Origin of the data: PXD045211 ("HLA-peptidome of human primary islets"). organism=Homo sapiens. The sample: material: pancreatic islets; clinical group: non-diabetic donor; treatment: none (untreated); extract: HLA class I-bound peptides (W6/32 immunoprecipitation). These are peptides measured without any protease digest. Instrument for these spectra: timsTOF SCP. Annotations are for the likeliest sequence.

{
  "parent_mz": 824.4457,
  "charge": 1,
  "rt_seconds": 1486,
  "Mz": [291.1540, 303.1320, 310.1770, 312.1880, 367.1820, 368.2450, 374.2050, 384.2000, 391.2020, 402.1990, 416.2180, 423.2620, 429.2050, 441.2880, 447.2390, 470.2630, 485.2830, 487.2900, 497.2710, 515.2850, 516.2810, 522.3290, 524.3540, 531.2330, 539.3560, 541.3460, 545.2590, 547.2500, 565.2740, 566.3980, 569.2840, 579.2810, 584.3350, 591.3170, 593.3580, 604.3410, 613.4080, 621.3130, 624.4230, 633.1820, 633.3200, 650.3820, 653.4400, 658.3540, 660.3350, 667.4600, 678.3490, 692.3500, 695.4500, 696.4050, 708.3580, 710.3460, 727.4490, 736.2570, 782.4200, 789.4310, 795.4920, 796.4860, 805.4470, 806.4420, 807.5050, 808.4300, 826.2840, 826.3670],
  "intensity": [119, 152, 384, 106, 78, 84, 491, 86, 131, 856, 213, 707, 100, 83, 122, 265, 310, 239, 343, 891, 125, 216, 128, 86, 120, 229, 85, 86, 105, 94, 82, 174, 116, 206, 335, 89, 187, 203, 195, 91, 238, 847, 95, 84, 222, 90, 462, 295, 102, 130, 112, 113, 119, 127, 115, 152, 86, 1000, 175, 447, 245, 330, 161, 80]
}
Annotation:
  310.1770 y2
  423.2620 y3
  522.3290 y4
  650.3820 y6
  303.1320 b4
  402.1990 b5
  515.2850 b6
  678.3490 b7
  497.2710 b6-H2O
  660.3350 b7-H2O
  374.2050 a5
  487.2900 a6
  806.4420 parent-H2O
  516.2810 b6 iso1
Best match: SSGAVLYK
Confidence: strong, 90%
PTMs: none
Calculated mass: 823.4440 Da
Error: -6.7 ppm
Explained intensity: 44%
Cleavages seen: 5 of 7
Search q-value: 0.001
Protein: Squalene monooxygenase (SQLE, Q14534)
Taxon: Homo sapiens
Measured neutral mass: 823.438 Da